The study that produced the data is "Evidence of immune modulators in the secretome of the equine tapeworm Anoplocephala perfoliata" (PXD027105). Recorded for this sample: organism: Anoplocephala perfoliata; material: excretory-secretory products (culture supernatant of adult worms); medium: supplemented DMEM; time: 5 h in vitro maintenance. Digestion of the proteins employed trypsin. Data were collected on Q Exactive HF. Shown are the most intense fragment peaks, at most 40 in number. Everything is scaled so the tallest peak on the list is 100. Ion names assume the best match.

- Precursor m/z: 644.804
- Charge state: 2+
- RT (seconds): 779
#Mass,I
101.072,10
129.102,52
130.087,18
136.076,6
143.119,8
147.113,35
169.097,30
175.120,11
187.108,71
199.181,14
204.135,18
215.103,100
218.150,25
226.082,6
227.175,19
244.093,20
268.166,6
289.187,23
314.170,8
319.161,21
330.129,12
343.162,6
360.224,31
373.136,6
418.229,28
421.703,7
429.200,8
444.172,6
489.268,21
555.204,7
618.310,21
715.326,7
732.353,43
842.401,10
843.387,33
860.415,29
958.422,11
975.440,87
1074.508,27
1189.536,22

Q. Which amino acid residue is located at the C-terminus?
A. Lysine, symbol K.

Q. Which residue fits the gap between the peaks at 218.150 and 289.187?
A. The distance between the peaks is 71.037, which fits the residue mass of alanine (A), 71.037.

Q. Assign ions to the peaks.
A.
- y1+, 147.113
- y2+, 218.150
- y3+, 289.187
- y4+, 360.224
- y5+, 489.268
- y6+, 618.310
- y7+, 732.353
- y8+, 860.415
- y9+, 975.440
- y10+, 1074.508
- y11+, 1189.536
- b2+, 215.103
- b3+, 314.170
- b4+, 429.200
- y1-H2O+, 129.102
- y1-NH3+, 130.087
- y7-NH3+, 715.326
- y8-H2O+, 842.401
- y8-NH3+, 843.387
- y8-H2O++, 421.703
- a2+, 187.108
- internal-DQ, 244.093
- internal-DVD, 330.129
- internal-VDQ, 343.162
- internal-NEE, 373.136
- internal-NEEA, 444.172
- imm Q, 101.072

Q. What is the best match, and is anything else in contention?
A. {"VDVDQNEEAAAK": "99%"}

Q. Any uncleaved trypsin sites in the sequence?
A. There are none.